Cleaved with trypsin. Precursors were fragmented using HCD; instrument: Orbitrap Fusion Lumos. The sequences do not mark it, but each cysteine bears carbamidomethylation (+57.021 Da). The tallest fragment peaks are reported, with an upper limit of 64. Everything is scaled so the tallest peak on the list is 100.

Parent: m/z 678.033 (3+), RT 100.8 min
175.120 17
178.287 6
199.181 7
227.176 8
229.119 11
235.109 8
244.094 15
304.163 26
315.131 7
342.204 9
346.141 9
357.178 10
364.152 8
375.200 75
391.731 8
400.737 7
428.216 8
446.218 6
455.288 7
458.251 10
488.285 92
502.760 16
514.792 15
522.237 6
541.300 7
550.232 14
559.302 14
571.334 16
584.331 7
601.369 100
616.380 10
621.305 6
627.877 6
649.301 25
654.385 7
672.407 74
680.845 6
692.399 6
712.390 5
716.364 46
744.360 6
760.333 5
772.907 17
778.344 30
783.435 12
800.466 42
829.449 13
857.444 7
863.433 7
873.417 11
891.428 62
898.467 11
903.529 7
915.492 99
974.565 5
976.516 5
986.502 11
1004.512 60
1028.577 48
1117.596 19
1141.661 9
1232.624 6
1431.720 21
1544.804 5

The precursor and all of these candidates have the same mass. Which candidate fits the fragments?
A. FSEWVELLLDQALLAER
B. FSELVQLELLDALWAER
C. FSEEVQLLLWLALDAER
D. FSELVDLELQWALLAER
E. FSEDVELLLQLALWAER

A fits best.

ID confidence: 99%
Annotated peaks:
mz,ion
175.12,y1
199.18,int LL-CO
227.18,int LL
229.12,int VE
235.11,b2
244.09,int DQ
304.16,y2
315.13,int DQA
342.20,int VEL
346.14,b3-H2O
357.18,int LDQ
364.15,b3
375.20,y3
391.73,y7-H2O^2
400.74,y7^2
428.22,int LDQA
455.29,int VELL
458.25,y8^2
488.29,y4
514.79,y9^2
522.24,a4
550.23,b4
571.33,y10^2
601.37,y5
621.31,a5
627.88,y11^2
649.30,b5
672.41,y6
692.40,y12^2
760.33,b6-H2O
778.34,b6
783.44,y7-NH3
800.47,y7
863.43,a7
873.42,b7-H2O
891.43,b7
898.47,y8-NH3
915.49,y8
976.52,a8
986.50,b8-H2O
1004.51,b8
1028.58,y9
1117.60,b9
1141.66,y10
1232.62,b10
1431.72,b12
1544.80,b13